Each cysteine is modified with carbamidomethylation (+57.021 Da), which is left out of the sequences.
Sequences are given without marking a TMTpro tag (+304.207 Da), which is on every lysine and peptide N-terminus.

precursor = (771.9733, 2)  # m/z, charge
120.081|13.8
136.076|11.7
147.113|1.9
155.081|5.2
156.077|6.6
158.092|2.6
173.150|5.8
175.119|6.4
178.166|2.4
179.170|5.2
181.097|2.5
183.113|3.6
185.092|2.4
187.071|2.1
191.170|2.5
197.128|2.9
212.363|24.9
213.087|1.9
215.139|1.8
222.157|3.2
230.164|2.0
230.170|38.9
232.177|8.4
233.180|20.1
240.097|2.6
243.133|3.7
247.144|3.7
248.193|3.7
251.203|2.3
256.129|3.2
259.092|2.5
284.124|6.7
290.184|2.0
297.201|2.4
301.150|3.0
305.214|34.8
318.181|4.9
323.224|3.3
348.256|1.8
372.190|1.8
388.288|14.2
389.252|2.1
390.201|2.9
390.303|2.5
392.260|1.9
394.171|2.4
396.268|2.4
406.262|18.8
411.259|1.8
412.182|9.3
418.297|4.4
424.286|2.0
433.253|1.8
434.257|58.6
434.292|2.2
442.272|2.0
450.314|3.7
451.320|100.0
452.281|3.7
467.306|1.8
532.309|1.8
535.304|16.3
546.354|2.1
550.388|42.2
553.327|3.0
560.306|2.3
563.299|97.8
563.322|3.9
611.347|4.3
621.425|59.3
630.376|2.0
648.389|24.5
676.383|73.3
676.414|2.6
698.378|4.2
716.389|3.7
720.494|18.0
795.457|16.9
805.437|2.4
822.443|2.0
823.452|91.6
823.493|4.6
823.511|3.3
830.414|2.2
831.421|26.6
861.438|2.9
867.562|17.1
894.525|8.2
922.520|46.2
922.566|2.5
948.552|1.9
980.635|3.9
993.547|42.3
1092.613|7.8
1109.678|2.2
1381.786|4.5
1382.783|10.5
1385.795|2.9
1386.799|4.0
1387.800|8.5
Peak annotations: 451.320: y1; 550.388: y2; 621.425: y3; 720.494: y4; 867.562: y5; 1109.678: y7; 434.257: b1; 563.299: b2; 676.383: b3; 823.452: b4; 922.520: b5; 805.437: b4-H2O; 406.262: a1; 535.304: a2; 648.389: a3; 795.457: a4; 894.525: a5; 215.139: internal EI-CO; 243.133: internal EI; 247.144: internal FV; 318.181: internal FVA; 372.190: internal EIF-H2O; 390.201: internal EIF; 120.081: Imm-F; 305.214: intact tag
Sequence: EEIFVAVK
Match probability: 99%
Mods: only the fixed ones | Elemental formula: C60[13C]14H121N11[15N]4O19 | Calculated mass: 1541.9314 Da | Intensity explained: 65% | Backbone bonds with an ion: 7 of 7 | Species: Rattus norvegicus | Measured neutral mass: 1541.932 Da | Residues whose order the peaks leave open: none

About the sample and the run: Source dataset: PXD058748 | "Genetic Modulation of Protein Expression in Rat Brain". The sample is from Rattus norvegicus. The sample: material: whole brain. The peptides come from proteins digested with trypsin. Setup: Orbitrap Fusion, HCD.